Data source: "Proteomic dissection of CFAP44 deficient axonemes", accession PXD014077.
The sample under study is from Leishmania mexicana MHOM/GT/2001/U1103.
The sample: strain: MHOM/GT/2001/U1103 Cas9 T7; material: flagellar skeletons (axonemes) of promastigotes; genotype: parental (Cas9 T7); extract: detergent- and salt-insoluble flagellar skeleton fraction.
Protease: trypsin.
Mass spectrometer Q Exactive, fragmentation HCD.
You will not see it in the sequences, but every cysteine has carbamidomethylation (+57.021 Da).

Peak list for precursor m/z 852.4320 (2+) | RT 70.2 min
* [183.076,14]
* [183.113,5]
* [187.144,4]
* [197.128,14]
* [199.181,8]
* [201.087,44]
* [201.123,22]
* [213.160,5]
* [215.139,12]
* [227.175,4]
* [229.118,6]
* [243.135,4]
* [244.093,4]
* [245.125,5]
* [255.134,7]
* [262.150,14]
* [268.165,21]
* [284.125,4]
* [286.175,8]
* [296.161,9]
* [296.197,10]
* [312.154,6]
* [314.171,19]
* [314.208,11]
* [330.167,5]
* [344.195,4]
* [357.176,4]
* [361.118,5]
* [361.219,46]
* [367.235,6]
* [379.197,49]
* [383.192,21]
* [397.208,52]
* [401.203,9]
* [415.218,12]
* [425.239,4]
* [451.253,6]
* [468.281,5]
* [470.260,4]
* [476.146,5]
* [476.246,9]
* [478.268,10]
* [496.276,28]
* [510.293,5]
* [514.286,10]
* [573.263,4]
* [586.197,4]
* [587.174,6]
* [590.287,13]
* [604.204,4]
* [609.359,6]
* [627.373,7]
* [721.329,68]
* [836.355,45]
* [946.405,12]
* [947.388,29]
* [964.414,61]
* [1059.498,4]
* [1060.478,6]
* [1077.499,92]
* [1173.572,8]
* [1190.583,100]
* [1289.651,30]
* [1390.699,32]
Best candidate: EAITVLLQDMNDVSR 99%
Modified residues: none; Theoretical neutral mass: 1702.8560 Da; Explained intensity: 82%; Protein's organism: Leishmania mexicana; Observed mass: 1702.849 Da
Peak assignments: [(262.150, "y_2"), (361.219, "y_3"), (476.246, "y_4"), (590.287, "y_5"), (721.329, "y_6"), (836.355, "y_7"), (964.414, "y_8"), (1077.499, "y_9"), (1190.583, "y_10"), (1289.651, "y_11"), (1390.699, "y_12"), (201.087, "b_2"), (314.171, "b_3"), (415.218, "b_4"), (514.286, "b_5"), (627.373, "b_6"), (245.125, "y_2-NH3"), (344.195, "y_3-NH3"), (573.263, "y_5-NH3"), (946.405, "y_8-H2O"), (947.388, "y_8-NH3"), (1060.478, "y_9-NH3"), (183.076, "b_2-H2O"), (296.161, "b_3-H2O"), (397.208, "b_4-H2O"), (496.276, "b_5-H2O"), (609.359, "b_6-H2O"), (286.175, "a_3"), (183.113, "TV-H2O internal"), (187.144, "IT-CO internal"), (197.128, "IT-H2O internal"), (199.181, "LL-CO internal"), (201.123, "TV internal"), (213.160, "VL internal"), (215.139, "IT internal"), (227.175, "LL internal"), (244.093, "QD internal"), (296.197, "ITV-H2O internal"), (314.208, "ITV internal"), (357.176, "LQD internal"), (361.118, "DMN internal"), (470.260, "LLQD internal"), (476.146, "DMND internal")]